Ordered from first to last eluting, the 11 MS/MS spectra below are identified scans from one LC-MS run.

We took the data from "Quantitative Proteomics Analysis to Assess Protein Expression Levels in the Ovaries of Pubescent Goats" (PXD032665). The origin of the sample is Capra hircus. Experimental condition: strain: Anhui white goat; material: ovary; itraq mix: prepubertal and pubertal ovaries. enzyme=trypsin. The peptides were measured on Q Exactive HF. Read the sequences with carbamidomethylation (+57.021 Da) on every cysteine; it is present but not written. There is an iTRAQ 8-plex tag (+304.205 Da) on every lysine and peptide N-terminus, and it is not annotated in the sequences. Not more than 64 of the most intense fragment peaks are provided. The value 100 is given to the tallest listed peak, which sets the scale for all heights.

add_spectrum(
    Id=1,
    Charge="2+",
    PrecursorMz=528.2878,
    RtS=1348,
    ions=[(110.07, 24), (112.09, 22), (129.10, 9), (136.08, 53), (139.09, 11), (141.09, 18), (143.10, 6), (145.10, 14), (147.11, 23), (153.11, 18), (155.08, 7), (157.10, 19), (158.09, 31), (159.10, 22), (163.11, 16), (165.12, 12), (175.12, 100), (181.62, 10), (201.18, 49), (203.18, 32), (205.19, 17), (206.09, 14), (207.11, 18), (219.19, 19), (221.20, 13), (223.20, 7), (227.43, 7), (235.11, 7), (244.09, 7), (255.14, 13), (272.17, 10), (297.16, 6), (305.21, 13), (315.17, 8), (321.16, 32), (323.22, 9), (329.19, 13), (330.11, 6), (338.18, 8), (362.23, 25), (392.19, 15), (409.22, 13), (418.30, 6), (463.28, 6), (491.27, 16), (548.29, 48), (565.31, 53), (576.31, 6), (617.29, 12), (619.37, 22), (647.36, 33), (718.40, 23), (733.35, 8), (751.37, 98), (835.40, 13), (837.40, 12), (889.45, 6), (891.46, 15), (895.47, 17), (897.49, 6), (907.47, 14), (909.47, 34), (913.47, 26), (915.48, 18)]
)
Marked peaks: 175.12 = y1; 338.18 = y2; 409.22 = y3; 565.31 = y5; 362.23 = b1; 491.27 = b2; 548.29 = b3; 647.36 = b4; 718.40 = b5; 158.09 = y1-NH3; 321.16 = y2-NH3; 392.19 = y3-NH3; 463.28 = a2; 619.37 = a4; 112.09 = immonium R-NH3; 136.08 = immonium Y; 305.21 = tag ion
Leading candidate: GEGVAYR 99%

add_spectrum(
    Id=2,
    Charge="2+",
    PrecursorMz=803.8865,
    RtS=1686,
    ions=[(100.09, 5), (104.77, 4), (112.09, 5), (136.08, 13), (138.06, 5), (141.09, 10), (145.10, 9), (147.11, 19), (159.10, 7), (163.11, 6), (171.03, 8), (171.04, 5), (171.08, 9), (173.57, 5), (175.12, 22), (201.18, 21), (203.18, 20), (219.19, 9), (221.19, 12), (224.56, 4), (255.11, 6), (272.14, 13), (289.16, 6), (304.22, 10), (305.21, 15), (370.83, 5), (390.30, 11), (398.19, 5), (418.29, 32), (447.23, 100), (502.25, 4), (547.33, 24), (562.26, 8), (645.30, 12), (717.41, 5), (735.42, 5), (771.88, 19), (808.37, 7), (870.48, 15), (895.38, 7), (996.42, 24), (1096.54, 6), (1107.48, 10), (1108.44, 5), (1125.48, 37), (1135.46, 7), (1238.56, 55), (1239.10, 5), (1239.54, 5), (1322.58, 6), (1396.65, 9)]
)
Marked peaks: 175.12 = y1; 289.16 = y2; 447.23 = y4; 562.26 = y5; 418.29 = b1; 547.33 = b2; 735.42 = b4; 272.14 = y2-NH3; 645.30 = y6-CH4SO; 1125.48 = y10-CH4SO; 717.41 = b4-H2O; 390.30 = a1; 112.09 = immonium R-NH3; 136.08 = immonium Y
Leading candidate: IETSYM(ox)DGTNR 99%

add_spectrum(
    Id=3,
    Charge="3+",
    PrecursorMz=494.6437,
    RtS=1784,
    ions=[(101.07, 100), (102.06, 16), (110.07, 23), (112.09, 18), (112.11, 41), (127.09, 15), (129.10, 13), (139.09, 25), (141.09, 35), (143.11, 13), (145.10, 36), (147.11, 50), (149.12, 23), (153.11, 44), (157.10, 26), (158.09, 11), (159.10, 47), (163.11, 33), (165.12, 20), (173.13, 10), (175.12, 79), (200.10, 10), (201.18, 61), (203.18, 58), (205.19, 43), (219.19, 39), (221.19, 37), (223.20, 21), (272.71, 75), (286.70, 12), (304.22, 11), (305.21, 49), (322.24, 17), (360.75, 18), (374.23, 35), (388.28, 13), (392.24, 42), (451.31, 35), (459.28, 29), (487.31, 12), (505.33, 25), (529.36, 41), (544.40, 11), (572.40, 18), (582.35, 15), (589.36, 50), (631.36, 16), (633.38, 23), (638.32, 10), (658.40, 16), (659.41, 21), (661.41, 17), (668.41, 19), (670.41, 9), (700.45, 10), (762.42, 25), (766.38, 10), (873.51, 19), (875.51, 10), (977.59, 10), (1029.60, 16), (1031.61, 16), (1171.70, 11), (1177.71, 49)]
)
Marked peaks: 175.12 = y1; 360.75 = y3^2+; 977.59 = y5; 392.24 = b1; 505.33 = b2; 633.38 = b3; 762.42 = b4; 875.51 = b5; 158.09 = y1-NH3; 487.31 = b2-H2O; 101.07 = immonium Q; 102.06 = immonium E; 112.09 = immonium R-NH3; 305.21 = tag ion
Leading candidate: SLQELKR 90%

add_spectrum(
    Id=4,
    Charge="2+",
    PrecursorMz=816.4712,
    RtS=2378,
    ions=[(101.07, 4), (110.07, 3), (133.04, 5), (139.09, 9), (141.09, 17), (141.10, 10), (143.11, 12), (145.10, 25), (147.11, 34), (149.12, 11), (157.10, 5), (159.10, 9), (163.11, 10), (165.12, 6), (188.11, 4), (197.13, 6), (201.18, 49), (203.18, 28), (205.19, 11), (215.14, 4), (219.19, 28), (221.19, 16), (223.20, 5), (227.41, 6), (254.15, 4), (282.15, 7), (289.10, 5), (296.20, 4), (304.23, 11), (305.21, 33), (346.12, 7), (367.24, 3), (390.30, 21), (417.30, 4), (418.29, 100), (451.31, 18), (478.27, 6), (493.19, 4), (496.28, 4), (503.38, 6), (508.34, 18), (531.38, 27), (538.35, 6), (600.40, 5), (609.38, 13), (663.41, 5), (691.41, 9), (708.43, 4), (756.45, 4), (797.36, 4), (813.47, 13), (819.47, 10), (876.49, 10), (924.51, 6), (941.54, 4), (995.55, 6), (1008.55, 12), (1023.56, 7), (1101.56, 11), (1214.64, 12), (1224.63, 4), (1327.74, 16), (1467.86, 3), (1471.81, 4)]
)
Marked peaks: 451.31 = y1; 508.34 = y2; 609.38 = y3; 756.45 = y4; 813.47 = y5; 941.54 = y6; 1101.56 = y7; 1214.64 = y8; 418.29 = b1; 531.38 = b2; 691.41 = b3; 819.47 = b4; 876.49 = b5; 1023.56 = b6; 924.51 = y6-NH3; 390.30 = a1; 503.38 = a2; 663.41 = a3; 346.12 = CQG internal; 101.07 = immonium Q; 133.04 = immonium C(cam); 305.21 = tag ion
Leading candidate: IICQGFTGK 99%

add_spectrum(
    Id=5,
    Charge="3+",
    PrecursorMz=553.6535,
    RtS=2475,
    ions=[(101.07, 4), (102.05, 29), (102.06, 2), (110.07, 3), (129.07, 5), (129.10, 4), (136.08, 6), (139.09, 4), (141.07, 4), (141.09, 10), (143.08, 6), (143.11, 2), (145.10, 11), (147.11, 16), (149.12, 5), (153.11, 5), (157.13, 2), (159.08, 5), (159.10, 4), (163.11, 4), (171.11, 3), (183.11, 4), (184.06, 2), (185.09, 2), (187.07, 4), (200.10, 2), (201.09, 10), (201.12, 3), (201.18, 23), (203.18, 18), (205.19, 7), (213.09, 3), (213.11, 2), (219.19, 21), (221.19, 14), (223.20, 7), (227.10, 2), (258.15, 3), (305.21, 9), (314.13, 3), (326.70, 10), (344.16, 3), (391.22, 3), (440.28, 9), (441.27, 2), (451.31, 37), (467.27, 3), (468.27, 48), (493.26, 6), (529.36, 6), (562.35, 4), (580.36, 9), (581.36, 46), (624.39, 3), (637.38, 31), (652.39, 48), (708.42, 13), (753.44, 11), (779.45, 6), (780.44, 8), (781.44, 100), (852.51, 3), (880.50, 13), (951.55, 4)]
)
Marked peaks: 451.31 = y1; 580.36 = y2; 637.38 = y3; 708.42 = y4; 779.45 = y5; 468.27 = b1; 581.36 = b2; 652.39 = b3; 781.44 = b4; 880.50 = b5; 951.55 = b6; 562.35 = y2-H2O; 440.28 = a1; 624.39 = a3; 753.44 = a4; 852.51 = a5; 101.07 = AG-CO internal; 129.07 = AG internal; 143.08 = AA internal; 159.08 = GE-CO internal; 171.11 = VA internal; 187.07 = GE internal; 200.10 = AAG internal; 201.09 = AE internal; 102.05 = immonium E; 136.08 = immonium Y; 305.21 = tag ion
Leading candidate: YLAEVAAGEK 99%

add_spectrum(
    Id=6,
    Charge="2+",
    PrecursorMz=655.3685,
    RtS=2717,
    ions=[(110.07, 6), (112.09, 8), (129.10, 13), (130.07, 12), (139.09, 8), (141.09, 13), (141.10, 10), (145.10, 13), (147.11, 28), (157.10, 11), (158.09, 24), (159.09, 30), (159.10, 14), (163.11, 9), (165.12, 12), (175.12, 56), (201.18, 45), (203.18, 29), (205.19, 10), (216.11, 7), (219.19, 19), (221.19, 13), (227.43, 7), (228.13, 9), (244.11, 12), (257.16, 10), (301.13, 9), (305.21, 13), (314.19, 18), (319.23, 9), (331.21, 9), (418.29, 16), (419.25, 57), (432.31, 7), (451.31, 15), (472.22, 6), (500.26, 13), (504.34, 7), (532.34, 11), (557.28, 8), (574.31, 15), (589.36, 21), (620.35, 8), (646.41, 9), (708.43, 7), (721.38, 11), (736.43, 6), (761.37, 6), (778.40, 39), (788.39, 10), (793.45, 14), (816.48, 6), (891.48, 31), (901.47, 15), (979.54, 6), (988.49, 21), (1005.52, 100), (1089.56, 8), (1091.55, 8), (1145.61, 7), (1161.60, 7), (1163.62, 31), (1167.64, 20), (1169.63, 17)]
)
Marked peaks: 175.12 = y1; 331.21 = y3; 574.31 = y5; 721.38 = y6; 778.40 = y7; 891.48 = y8; 419.25 = b1; 532.34 = b2; 589.36 = b3; 736.43 = b4; 793.45 = b5; 979.54 = b6; 158.09 = y1-NH3; 257.16 = y2-NH3; 314.19 = y3-NH3; 500.26 = y4-NH3; 557.28 = y5-NH3; 761.37 = y7-NH3; 504.34 = a2; 708.43 = a4; 301.13 = GWG internal; 112.09 = immonium R-NH3; 159.09 = immonium W; 305.21 = tag ion
Leading candidate: NLGFGWGVR 99%

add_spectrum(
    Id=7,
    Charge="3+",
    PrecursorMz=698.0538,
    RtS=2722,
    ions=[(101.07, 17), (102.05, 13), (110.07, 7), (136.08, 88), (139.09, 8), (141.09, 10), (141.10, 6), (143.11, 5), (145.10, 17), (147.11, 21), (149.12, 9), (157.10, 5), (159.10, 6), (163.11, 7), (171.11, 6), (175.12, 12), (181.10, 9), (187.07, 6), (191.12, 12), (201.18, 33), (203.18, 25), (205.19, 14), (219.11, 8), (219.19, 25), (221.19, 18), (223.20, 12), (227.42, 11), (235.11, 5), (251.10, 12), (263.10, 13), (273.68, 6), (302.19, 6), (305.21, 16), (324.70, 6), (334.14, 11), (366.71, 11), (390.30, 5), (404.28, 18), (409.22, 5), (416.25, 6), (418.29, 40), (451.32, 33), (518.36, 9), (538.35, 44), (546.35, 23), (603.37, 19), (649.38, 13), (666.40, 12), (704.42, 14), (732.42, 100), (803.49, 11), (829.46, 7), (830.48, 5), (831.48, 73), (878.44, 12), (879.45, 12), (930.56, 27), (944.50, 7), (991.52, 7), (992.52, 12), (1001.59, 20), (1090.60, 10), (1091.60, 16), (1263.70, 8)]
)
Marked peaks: 451.32 = y1; 538.35 = y2; 666.40 = y3; 829.46 = y4; 944.50 = y5; 418.29 = b1; 546.35 = b2; 603.37 = b3; 732.42 = b4; 831.48 = b5; 930.56 = b6; 1001.59 = b7; 1263.70 = b9; 649.38 = y3-NH3; 324.70 = y3-H2O^2+; 390.30 = a1; 518.36 = a2; 704.42 = a4; 803.49 = a5; 171.11 = VA internal; 187.07 = GE internal; 191.12 = AF-CO internal; 219.11 = AF internal; 263.10 = FD internal; 334.14 = AFD internal; 101.07 = immonium Q; 102.05 = immonium E; 136.08 = immonium Y; 305.21 = tag ion
Leading candidate: LQGEVVAFDYQSK 99%

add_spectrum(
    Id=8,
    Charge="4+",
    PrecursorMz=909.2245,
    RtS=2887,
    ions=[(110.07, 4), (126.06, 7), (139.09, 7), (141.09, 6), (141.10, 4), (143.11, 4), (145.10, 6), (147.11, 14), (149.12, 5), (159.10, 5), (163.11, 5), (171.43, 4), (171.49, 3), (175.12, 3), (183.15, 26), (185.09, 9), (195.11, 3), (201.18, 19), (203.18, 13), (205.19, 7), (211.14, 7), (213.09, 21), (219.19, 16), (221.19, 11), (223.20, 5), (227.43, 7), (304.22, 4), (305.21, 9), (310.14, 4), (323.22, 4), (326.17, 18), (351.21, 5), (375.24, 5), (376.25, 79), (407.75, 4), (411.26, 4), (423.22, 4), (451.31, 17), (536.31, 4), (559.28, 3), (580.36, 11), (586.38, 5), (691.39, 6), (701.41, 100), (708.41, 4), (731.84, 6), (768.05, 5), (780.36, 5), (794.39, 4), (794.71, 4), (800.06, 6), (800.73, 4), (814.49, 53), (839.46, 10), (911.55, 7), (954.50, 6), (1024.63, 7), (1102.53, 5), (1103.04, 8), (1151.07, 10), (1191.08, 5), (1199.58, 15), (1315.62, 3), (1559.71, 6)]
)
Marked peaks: 451.31 = y1; 580.36 = y2; 708.41 = y3; 839.46 = y4; 954.50 = y5; 1315.62 = y8; 1559.71 = y10; 1102.53 = y13^2+; 1151.07 = y14^2+; 1199.58 = y15^2+; 800.06 = y15^3+; 376.25 = b1; 586.38 = b3; 701.41 = b4; 814.49 = b5; 911.55 = b6; 1024.63 = b7; 691.39 = y3-NH3; 1191.08 = y15-NH3^2+; 183.15 = PL-CO internal; 185.09 = PD-CO internal; 195.11 = PP internal; 211.14 = PL internal; 213.09 = PD internal; 310.14 = PDP internal; 326.17 = PLD internal; 423.22 = PIPD internal; 305.21 = tag ion; 1103.04 = y13^2+ M+1
Leading candidate: APLDIPIPDPPPKDDEMETDMQEK 99%

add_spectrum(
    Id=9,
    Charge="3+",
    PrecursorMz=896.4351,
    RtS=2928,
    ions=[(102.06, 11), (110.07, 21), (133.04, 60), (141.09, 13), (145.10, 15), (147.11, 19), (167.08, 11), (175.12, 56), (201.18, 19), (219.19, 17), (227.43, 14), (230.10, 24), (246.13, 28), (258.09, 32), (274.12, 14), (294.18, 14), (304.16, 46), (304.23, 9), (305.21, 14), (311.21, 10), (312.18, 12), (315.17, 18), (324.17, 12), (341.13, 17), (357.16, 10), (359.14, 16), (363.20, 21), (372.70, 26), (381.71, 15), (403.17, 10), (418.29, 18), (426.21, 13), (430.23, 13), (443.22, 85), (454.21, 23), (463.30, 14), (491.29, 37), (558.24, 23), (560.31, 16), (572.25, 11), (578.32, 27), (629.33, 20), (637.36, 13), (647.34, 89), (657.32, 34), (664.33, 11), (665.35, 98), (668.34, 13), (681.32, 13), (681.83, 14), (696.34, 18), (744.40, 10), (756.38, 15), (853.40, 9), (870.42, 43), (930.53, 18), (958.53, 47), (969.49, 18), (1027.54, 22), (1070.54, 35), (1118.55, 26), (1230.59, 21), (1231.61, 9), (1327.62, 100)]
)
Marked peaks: 175.12 = y1; 312.18 = y2; 443.22 = y3; 558.24 = y4; 657.32 = y5; 756.38 = y6; 870.42 = y7; 969.49 = y8; 1070.54 = y9; 1230.59 = y10; 1327.62 = y11; 664.33 = y11^2+; 491.29 = b1; 578.32 = b2; 665.35 = b3; 958.53 = b6; 1118.55 = b7; 853.40 = y7-NH3; 560.31 = b2-H2O; 647.34 = b3-H2O; 744.40 = b4-H2O; 463.30 = a1; 637.36 = a3; 930.53 = a6; 230.10 = PC-CO internal; 246.13 = CL-CO internal; 258.09 = PC internal; 274.12 = CL internal; 294.18 = PPV internal; 341.13 = PCT-H2O internal; 357.16 = PVC internal; 359.14 = PCT internal; 403.17 = CLE internal; 454.21 = PPVC internal; 572.25 = PCTVN internal; 696.34 = PPVCLE internal; 102.06 = immonium E; 110.07 = immonium H; 133.04 = immonium C(cam); 305.21 = tag ion
Leading candidate: WSSPPVCLEPCTVNVVDMHR 99%

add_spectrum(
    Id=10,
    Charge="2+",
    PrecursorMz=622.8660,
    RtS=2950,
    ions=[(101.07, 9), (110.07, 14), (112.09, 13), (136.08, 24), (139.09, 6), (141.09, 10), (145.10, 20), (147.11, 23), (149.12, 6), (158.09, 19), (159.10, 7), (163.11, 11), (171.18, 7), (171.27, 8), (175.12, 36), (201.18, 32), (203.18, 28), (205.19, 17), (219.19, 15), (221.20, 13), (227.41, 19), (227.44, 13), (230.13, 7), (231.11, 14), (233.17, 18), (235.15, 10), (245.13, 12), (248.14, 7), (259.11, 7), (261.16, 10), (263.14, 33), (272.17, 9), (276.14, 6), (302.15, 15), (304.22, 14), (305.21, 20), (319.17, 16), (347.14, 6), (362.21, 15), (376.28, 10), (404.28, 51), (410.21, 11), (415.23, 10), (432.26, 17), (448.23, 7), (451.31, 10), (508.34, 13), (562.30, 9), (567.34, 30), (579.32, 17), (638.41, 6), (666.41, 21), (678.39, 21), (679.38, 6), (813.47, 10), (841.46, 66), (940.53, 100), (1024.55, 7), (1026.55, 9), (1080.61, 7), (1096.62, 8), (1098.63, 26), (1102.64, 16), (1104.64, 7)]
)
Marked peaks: 175.12 = y1; 319.17 = y3; 432.26 = y4; 579.32 = y5; 678.39 = y6; 841.46 = y7; 404.28 = b1; 567.34 = b2; 666.41 = b3; 813.47 = b4; 158.09 = y1-NH3; 245.13 = y2-NH3; 302.15 = y3-NH3; 415.23 = y4-NH3; 562.30 = y5-NH3; 376.28 = a1; 638.41 = a3; 410.21 = YVF internal; 112.09 = immonium R-NH3; 136.08 = immonium Y
Leading candidate: VYVFIGSR 99%

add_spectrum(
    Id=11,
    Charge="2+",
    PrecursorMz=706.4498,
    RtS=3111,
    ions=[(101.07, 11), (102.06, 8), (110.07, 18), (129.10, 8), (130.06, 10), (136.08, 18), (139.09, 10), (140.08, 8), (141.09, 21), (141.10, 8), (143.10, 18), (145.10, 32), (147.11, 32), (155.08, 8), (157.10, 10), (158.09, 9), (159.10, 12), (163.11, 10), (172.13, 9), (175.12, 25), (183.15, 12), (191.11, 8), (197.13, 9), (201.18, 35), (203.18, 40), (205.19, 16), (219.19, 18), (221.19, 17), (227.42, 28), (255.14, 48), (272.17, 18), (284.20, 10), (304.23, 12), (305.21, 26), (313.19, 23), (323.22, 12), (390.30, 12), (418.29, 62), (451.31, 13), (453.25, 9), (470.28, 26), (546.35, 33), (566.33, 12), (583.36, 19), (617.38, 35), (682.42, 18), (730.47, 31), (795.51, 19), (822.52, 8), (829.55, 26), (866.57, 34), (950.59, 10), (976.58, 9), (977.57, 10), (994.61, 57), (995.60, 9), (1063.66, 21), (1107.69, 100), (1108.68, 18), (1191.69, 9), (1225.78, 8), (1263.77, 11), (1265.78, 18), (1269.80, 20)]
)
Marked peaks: 175.12 = y1; 272.17 = y2; 470.28 = y4; 583.36 = y5; 682.42 = y6; 795.51 = y7; 994.61 = y9; 418.29 = b1; 546.35 = b2; 617.38 = b3; 730.47 = b4; 829.55 = b5; 158.09 = y1-NH3; 255.14 = y2-NH3; 453.25 = y4-NH3; 566.33 = y5-NH3; 976.58 = y9-H2O; 977.57 = y9-NH3; 390.30 = a1; 284.20 = ALV internal; 313.19 = QAL internal; 101.07 = immonium Q
Leading candidate: LQALVLPTPR 99%